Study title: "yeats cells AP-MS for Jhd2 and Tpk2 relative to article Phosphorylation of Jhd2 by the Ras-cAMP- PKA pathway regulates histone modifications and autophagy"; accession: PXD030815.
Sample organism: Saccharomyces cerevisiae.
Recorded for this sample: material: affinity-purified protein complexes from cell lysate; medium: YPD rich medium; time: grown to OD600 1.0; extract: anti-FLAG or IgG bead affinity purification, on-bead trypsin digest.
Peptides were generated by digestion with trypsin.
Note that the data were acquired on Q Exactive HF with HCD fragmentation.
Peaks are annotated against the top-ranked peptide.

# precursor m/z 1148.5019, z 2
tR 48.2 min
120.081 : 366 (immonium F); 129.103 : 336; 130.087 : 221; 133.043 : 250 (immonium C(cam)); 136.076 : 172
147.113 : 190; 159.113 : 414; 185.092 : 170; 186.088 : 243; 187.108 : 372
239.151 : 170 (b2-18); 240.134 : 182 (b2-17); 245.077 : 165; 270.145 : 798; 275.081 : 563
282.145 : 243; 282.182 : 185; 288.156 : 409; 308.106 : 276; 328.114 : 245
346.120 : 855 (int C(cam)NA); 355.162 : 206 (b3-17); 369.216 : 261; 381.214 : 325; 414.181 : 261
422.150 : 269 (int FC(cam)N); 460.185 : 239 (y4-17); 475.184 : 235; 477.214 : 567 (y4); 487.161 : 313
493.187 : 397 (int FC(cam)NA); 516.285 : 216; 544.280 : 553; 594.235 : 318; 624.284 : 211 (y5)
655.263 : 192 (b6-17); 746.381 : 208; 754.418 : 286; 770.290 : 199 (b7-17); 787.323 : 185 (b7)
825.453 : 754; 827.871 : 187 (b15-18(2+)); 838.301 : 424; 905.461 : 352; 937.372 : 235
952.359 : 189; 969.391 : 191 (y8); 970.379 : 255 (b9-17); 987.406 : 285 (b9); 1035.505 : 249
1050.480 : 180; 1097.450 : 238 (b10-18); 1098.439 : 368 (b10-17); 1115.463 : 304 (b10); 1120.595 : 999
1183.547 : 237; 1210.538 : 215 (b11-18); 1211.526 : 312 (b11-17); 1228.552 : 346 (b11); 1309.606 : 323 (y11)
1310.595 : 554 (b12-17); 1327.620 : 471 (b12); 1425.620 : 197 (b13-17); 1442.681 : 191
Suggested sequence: QKDQGDDEAQLVDETFC(cam)NAL (very likely, 90%)
Modified residues: carbamidomethylation on C17
Chemical formula: C94H146N26O39S
Calculated monoisotopic mass: 2294.9961 Da
From protein: Lysine--tRNA ligase, cytoplasmic (KRS1, P15180)
Position in protein: 521-540
Protein's organism: Saccharomyces cerevisiae
Measured neutral mass: 2294.989 Da